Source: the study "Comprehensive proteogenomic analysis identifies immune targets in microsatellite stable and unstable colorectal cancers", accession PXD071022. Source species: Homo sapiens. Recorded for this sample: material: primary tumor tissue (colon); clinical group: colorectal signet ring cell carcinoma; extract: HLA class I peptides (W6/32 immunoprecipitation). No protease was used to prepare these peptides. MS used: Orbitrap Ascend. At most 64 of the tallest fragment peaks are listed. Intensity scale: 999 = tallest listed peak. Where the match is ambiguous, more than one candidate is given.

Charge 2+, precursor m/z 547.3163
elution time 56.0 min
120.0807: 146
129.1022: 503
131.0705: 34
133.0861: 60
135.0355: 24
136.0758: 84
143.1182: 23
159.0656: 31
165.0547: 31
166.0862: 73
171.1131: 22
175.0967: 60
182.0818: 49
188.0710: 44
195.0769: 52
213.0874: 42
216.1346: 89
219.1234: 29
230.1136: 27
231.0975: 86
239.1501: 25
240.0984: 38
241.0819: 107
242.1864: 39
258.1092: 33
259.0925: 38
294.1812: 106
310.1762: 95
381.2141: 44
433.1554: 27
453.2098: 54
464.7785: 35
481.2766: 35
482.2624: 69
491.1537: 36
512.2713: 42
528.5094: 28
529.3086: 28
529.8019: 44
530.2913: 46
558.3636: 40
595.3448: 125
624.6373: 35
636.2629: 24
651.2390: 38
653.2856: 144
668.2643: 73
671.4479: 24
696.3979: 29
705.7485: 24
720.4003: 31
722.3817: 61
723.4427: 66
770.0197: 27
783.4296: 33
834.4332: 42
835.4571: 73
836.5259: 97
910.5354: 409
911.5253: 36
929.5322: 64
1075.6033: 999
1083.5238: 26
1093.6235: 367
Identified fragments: {"166.0862": "y1 +F", "294.1812": "y2 +K", "381.2141": "y3 +S", "482.2624": "y4 +T", "595.3448": "y5 +I", "723.4427": "y6 +K", "836.5259": "y7 +I", "258.1092": "b2 +QE", "464.7785": "b8++", "240.0984": "b2-H2O", "241.0819": "b2-NH3", "481.2766": "b4-H2O", "696.3979": "b6-NH3", "783.4296": "b7-NH3", "910.5354": "b8-H2O", "911.5253": "b8-NH3", "230.1136": "a2", "1093.6235": "precursor", "120.0807": "imm(F)"}
Shortlist:
#1 QEIKITSKF, probability 0.99
Chemical formula: C50H84N12O15
Precursor mass error: +0.1 ppm
Explained intensity: 35%
Bond coverage: 7 of 8
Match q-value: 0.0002
Taxon: Homo sapiens
Order not fixed by the main ion series: Q1-E2